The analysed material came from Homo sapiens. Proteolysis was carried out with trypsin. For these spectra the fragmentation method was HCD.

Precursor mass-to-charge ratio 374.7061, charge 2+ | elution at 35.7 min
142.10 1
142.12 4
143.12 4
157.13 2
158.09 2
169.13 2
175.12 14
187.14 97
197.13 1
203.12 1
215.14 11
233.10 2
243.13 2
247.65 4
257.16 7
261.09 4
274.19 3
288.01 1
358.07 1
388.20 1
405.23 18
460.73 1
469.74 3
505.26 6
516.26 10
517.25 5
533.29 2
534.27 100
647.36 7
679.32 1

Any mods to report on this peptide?
Yes, the peptide bears deamidation on Q3.

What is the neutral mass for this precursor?
In daltons, 747.398, from (m/z − 1.00728) × 2.

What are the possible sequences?
TIQ[Deamidated]MVR - near certain, 99%

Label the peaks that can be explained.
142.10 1 ?
142.12 4 ?
143.12 4 ?
157.13 2 ?
158.09 2 y1-NH3+
169.13 2 ?
175.12 14 y1+
187.14 97 a2+
197.13 1 b2-H2O+
203.12 1 ?
215.14 11 b2+
233.10 2 internal Q[Deamidated]M-CO
243.13 2 internal IQ[Deamidated]
247.65 4 ?
257.16 7 y2-NH3+
261.09 4 internal Q[Deamidated]M
274.19 3 y2+
288.01 1 ?
358.07 1 ?
388.20 1 y3-NH3+
405.23 18 y3+
460.73 1 ?
469.74 3 ?
505.26 6 ?
516.26 10 y4-H2O+
517.25 5 ?
533.29 2 ?
534.27 100 y4+
647.36 7 y5+
679.32 1 ?

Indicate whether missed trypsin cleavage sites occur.
No missed sites.

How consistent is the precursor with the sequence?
+3.7 ppm, based on a calculated m/z of 374.7047.

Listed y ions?
y1, y2, y3, y4 and y5.